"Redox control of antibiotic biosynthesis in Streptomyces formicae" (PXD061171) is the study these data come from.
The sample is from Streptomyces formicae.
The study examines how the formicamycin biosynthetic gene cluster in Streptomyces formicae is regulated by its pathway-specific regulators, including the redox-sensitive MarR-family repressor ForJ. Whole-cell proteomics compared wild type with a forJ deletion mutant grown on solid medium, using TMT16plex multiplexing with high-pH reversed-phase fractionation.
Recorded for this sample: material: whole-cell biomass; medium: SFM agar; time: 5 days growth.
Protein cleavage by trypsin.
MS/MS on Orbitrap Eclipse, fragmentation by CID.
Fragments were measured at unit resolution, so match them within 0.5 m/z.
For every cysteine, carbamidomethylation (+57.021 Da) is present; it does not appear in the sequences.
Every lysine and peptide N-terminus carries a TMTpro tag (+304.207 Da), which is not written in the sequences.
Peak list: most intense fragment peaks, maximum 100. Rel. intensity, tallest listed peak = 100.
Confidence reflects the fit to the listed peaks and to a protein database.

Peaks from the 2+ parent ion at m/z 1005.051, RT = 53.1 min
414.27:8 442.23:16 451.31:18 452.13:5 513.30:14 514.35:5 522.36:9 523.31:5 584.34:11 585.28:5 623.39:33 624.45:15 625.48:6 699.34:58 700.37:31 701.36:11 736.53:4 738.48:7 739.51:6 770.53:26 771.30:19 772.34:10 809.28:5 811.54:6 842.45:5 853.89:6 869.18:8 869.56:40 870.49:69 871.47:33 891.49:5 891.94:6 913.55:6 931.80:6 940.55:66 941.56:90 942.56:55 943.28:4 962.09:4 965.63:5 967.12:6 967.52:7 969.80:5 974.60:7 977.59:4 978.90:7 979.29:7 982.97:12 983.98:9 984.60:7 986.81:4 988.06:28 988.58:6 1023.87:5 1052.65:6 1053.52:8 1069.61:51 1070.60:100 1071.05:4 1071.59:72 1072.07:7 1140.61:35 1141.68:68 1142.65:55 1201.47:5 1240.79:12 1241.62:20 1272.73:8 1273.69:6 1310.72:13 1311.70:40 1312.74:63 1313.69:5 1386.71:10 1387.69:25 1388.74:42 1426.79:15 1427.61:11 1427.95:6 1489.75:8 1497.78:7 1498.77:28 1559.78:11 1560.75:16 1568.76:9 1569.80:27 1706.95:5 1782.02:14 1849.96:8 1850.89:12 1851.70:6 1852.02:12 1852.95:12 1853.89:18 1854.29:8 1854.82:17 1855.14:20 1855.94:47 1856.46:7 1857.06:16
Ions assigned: 451.31 -> y1 +K, 522.36 -> y2 +A, 623.39 -> y3 +T, 738.48 -> y4 +D, 1069.61 -> y7 +PYA, 1140.61 -> y8 +A, 1310.72 -> y10 +AV, 442.23 -> b1 +H, 513.30 -> b2 +A, 584.34 -> b3 +A, 699.34 -> b4 +D, 770.53 -> b5 +A, 869.56 -> b6 +V, 940.55 -> b7 +A, 1386.71 -> b11, 1052.65 -> y7-17, 414.27 -> a1, 452.13 -> y1 M+1, 514.35 -> b2 M+1, 585.28 -> b3 M+1, 624.45 -> y3 M+1, 700.37 -> b4 M+1
Rank 1: HAADAVAPYADTAK (prob. 99%)
Theoretical neutral mass: 2008.0875 Da
Matched intensity: 26%
Bonds covered: 11 of 13
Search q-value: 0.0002
Source protein: Cys-tRNA(Pro) deacylase YbaK (KY5_4088c, A0A291QC71)
Position in protein: 20-33
Observed mass: 2008.087 Da